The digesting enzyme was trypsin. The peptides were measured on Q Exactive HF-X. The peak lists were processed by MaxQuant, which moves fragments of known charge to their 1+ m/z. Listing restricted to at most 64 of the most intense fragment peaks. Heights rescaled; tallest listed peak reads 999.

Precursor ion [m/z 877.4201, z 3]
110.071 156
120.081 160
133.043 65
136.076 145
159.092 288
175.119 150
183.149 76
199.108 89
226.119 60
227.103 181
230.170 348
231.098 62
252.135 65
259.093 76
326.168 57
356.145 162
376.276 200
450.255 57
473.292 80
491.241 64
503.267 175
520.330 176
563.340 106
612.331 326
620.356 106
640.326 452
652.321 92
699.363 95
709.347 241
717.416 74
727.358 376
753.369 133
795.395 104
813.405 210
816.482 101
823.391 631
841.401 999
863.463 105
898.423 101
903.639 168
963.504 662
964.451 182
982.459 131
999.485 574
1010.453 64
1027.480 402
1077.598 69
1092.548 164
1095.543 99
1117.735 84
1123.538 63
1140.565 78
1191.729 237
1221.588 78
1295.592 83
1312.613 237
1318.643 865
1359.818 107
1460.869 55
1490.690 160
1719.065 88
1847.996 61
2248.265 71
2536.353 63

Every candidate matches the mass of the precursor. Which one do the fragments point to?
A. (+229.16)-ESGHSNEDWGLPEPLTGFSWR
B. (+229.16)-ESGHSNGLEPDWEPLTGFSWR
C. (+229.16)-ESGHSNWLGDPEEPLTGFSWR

The answer is (+229.16)-ESGHSNWLGDPEEPLTGFSWR, option C. Tally of matched b and y ions: 9 for A, 12 for B and 15 for C.

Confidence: high
Assigned peaks:
175.119,y1
652.321,y5
753.369,y6
963.504,y8
1092.548,y9
1221.588,y10
1318.643,y11
1490.690,y13
503.267,b3
640.326,b4
727.358,b5
841.401,b6
1027.480,b7
1140.565,b8
1312.613,b10
709.347,b5-H2O
823.391,b6-H2O
1010.453,b7-NH3
1123.538,b8-NH3
1295.592,b10-NH3
612.331,a4
699.363,a5
813.405,a6
999.485,a7
199.108,int(PE-CO)
227.103,int(PE)
231.098,int(EE-CO)
259.093,int(EE)
356.145,int(PEE)
110.071,Imm-H
120.081,Imm-F
159.092,Imm-W
230.170,cleaved tag